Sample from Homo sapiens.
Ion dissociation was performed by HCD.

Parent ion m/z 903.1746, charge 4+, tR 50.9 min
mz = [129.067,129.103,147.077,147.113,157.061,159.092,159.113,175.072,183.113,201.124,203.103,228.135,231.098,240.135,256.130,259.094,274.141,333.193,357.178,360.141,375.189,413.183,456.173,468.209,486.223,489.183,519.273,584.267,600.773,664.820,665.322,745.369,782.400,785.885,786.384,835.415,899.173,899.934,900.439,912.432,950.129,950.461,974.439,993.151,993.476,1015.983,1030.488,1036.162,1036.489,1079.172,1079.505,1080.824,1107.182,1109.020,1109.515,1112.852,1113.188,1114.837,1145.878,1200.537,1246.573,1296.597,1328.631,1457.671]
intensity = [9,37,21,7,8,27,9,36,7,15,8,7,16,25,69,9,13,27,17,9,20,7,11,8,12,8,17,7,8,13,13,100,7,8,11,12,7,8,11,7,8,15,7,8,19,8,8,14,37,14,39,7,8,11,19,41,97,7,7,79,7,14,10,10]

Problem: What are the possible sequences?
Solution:
1. SSVTEEELNFEKGETMEVIEKPENDPEWWK (0.99)

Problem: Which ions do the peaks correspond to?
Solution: 147.113 is y1 | 333.193 is y2 | 519.273 is y3 | 745.369 is y5 | 974.439 is y7 | 1200.537 is y9 | 600.773 is y9^2+ | 1328.631 is y10 | 664.820 is y10^2+ | 1457.671 is y11 | 785.885 is y12^2+ | 835.415 is y13^2+ | 899.934 is y14^2+ | 1015.983 is y16^2+ | 1109.020 is y18^2+ | 912.432 is y22^3+ | 950.129 is y23^3+ | 1036.162 is y25^3+ | 1079.172 is y26^3+ | 1112.852 is y27^3+ | 1145.878 is y28^3+ | 175.072 is b2 | 274.141 is b3 | 375.189 is b4 | 129.103 is y1-H2O | 157.061 is b2-H2O | 256.130 is b3-H2O | 357.178 is b4-H2O | 486.223 is b5-H2O | 147.077 is a2 | 183.113 is int VT-H2O | 201.124 is int VT | 203.103 is int TE-CO | 228.135 is int LN | 231.098 is int TE | 259.094 is int EE | 360.141 is int TEE | 413.183 is int PEW | 456.173 is int PEND | 489.183 is int TEEE | 159.092 is imm. W | 665.322 is y10^2+ M+1 | 786.384 is y12^2+ M+1 | 900.439 is y14^2+ M+1 | 950.461 is y23^3+ M+1 | 1036.489 is y25^3+ M+1 | 1079.505 is y26^3+ M+1 | 1109.515 is y18^2+ M+1 | 1113.188 is y27^3+ M+1

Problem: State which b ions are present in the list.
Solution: b2, b3 and b4.